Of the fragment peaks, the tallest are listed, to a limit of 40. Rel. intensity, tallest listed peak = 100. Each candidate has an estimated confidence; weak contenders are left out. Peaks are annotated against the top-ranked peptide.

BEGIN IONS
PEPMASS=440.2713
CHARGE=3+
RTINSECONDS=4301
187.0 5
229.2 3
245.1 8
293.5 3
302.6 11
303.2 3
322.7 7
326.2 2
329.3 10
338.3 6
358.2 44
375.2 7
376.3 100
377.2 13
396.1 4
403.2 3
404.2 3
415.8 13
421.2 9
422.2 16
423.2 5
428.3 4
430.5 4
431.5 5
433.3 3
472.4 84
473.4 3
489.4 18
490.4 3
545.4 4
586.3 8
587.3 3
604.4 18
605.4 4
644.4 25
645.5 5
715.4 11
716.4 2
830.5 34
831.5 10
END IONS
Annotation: y1 +K(tmt) (376.3), y2 +L (489.4), y2++ (245.1), y3 +D (604.4), y4++ +A (338.3), b3 +(tmt)-SID (545.4), b4 +V (644.4), b4++ (322.7), b5 +A (715.4), b5++ (358.2), b6 +D (830.5), b6++ (415.8), b7++ +L (472.4), y3-H2O (586.3), y4-H2O++ (329.3), y1 13C (377.2), y2 13C (490.4), y3-H2O 13C (587.3), y3 13C (605.4), b4 13C (645.5), b5 13C (716.4), b6 13C (831.5)
Peptide call: (tmt)-SIDVADLK(tmt)
Probability: 0.99
Mods: a TMT 6/10/11-plex tag on the N-terminus and a TMT 6/10/11-plex tag on K8; Calculated monoisotopic mass: 1317.7910 Da; Error: +0.8 ppm; Share of listed intensity explained: 82%; Bonds covered: 5 of 7; Precursor neutral mass: 1317.792 Da

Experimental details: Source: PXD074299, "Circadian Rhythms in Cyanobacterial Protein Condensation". organism=Synechococcus elongatus PCC 7942 = FACHB-805. Sample details: strain: PCC 7942; time: dawn; extract: soluble supernatant fraction. Enzyme used for proteolysis: trypsin. For these measurements the instrument was Orbitrap Fusion Lumos and fragmentation was done by CID. Fragments were measured at unit resolution, so match them within 0.5 m/z.